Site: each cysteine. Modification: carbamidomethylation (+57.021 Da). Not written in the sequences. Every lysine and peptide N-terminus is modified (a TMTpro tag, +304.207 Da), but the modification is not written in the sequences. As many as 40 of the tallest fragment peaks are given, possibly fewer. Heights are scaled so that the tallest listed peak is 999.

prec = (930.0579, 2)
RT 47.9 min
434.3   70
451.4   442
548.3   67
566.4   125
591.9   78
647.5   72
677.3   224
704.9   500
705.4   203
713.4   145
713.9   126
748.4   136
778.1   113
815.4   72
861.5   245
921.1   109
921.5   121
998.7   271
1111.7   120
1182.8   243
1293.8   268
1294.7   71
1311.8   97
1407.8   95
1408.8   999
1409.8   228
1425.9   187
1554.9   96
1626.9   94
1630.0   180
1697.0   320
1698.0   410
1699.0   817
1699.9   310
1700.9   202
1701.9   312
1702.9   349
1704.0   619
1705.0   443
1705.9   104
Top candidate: ENEALKDK - 0.99
Mods: only the fixed ones
Theoretical neutral mass: 1858.0982 Da
Explained intensity: 46%
Bond coverage: 7 of 7
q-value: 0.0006
Observed mass: 1858.101 Da
Interpreted peaks:
451.4	y1
548.3	b2
566.4	y2
591.9	y5++
677.3	b3
704.9	b7++
713.4	y7++
748.4	b4
861.5	b5
921.1	precursor-H2O++
998.7	y3
1111.7	y4
1182.8	y5
1293.8	b6
1311.8	y6
1408.8	b7
1409.8	b7 M+1
1425.9	y7

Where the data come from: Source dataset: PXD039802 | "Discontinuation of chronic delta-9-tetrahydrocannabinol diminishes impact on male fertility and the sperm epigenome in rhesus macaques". Organism of origin: Macaca mulatta. Conditions of this sample: run type: fraction series; material: seminal fluid; mixed conditions: pre-THC, moderate THC, heavy THC and post-discontinuation samples plus pooled reference. The protease here was trypsin. The measurements were made on Orbitrap Fusion. Fragment m/z values are accurate only to about 0.5.